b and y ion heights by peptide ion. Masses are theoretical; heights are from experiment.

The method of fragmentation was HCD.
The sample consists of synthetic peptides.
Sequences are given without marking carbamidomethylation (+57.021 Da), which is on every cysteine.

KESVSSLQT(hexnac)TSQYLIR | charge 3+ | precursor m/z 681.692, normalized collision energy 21
175.119,53 y1
288.203,51 y2
366.200,7 b7^2+
390.224,18 y6^2+
401.287,33 y3
430.230,40 b8^2+
440.748,24 y7^2+
444.245,9 b4
531.277,34 b5
564.350,61 y4
618.309,30 b6
676.333,10 b11^2+
692.409,41 y5
731.393,56 b7
779.441,100 y6
859.452,47 b8
880.489,53 y7
1184.616,6 y8

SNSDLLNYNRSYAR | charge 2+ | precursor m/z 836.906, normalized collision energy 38
175.119,84 y1
202.082,61 b2
246.156,10 y2
289.114,11 b3
404.141,43 b4
409.219,12 y3
465.233,8 y7^2+
496.251,26 y4
517.225,12 b5
522.255,11 y8^2+
578.797,8 y9^2+
630.309,7 b6
635.339,100 y10^2+
793.390,7 y13^2+
1264.592,5 b11
1498.692,11 b13

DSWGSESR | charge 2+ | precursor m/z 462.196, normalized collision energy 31
175.119,3 y1
203.066,5 b2
262.151,16 y2
361.167,2 y6^2+
391.194,4 y3
478.226,15 y4
535.247,100 y5
721.326,25 y6

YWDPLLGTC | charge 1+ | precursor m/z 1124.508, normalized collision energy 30
179.048,27 y1
280.096,19 y2
337.118,19 y3
350.150,18 b2
450.202,39 y4
465.177,76 b3
562.230,38 b4
660.339,100 y6
675.314,41 b5
788.398,48 b6
845.419,18 b7
946.467,14 b8

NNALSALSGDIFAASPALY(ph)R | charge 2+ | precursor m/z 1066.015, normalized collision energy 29
175.119,9 y1
229.093,60 b2
300.130,100 b3
413.214,30 b4
418.149,16 y2
500.246,14 b5
531.233,17 y3
571.283,22 b6
602.270,7 y4
684.367,9 b7
699.323,98 y5
771.400,6 b8
786.355,71 y6
857.392,61 y7
928.429,63 y8
943.448,16 b10
1056.532,6 b11
1075.497,87 y9
1188.581,34 y10
1303.608,22 y11
1360.630,68 y12
1447.662,100 y13
1560.746,44 y14
1631.783,17 y15
1718.815,49 y16
1831.899,5 y17

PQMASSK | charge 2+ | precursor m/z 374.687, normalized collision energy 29
147.113,85 y1
226.119,89 b2
234.145,40 y2
321.177,54 y3
357.159,23 b3
392.214,47 y4
428.196,5 b4
515.228,4 b5
523.254,100 y5
651.313,70 y6

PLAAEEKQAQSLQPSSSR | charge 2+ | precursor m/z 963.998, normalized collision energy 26
533.268,100 y5
861.442,25 y8
1060.538,25 y10
1188.597,25 y11
1394.727,50 b13

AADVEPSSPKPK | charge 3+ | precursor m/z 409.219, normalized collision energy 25
143.081,35 b2
147.113,1 y1
235.160,2 y4^2+
244.166,12 y2
258.108,17 b3
278.676,1 y5^2+
357.177,3 b4
370.719,59 y7^2+
372.261,2 y3
435.240,8 y8^2+
469.313,16 y4
484.774,5 y9^2+
486.219,4 b5
542.288,26 y10^2+
556.345,9 y5
577.806,11 y11^2+
643.377,11 y6
740.430,100 y7
869.473,16 y8

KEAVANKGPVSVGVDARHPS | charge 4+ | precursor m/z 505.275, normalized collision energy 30
106.050,11 y1
203.103,100 y2
258.145,7 b2
284.154,95 y5^2+
329.182,10 b3
341.667,8 y6^2+
399.727,10 b8^2+
407.551,16 y12^3+
419.712,15 y8^2+
426.558,8 y13^3+
428.250,13 b4
469.246,14 y9^2+
496.263,12 y4
497.788,4 b10^2+
499.287,14 b5
507.271,4 y15^3+
512.762,37 y10^2+
530.950,7 y16^3+
541.304,14 b11^2+
560.313,10 b17^3+
562.296,18 y11^2+
563.973,10 y17^3+
567.300,20 y5
587.652,33 y18^3+
605.999,42 b18^3+
610.823,41 y12^2+
613.330,9 b6
619.349,14 b13^2+
630.666,21 y19^3+
639.333,48 y13^2+
682.327,33 y6
703.381,10 y14^2+
726.396,30 b15^2+
741.425,13 b7
781.395,10 y7
795.921,13 y16^2+
838.417,36 y8
839.965,5 b17^2+
845.455,8 y17^2+
937.485,5 y9
1024.517,11 y10
1123.585,3 y11

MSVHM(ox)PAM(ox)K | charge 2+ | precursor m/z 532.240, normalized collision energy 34
147.113,60 y1
219.080,51 b2
294.148,36 y2
373.670,55 y6^2+
423.204,37 y7^2+
455.207,35 b4
462.238,100 y4
466.720,23 y8^2+
602.242,24 b5
609.273,32 y5
746.332,39 y6
770.332,24 b7

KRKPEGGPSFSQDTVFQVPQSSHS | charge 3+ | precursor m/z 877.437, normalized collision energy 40
209.090,3 y4^2+
243.109,55 y2
285.203,11 b2
330.141,24 y3
377.222,7 b7^2+
413.298,15 b3
417.173,33 y4
425.748,4 b8^2+
469.264,9 b9^2+
542.799,14 b10^2+
545.231,8 y5
586.315,7 b11^2+
639.394,11 b5
642.284,100 y6
650.344,7 b12^2+
696.415,7 b6
707.857,14 b13^2+
741.353,14 y7
753.437,12 b7
758.381,8 b14^2+
807.915,8 b15^2+
881.450,4 b16^2+
937.521,4 b9
1016.480,8 y9
1084.590,5 b10
1171.622,4 b11

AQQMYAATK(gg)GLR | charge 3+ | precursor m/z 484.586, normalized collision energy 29
175.119,30 y1
200.103,83 b2
288.203,8 y2
294.185,12 y4^2+
328.162,26 b3
344.709,37 y5^2+
345.224,90 y3
380.227,24 y6^2+
415.746,14 y7^2+
459.202,14 b4
497.277,17 y8^2+
562.798,9 y9^2+
587.362,62 y4
622.265,9 b5
626.827,5 y10^2+
688.410,100 y5
693.302,10 b6
759.447,96 y6
764.340,3 b7
830.484,88 y7
993.548,62 y8
1124.588,6 y9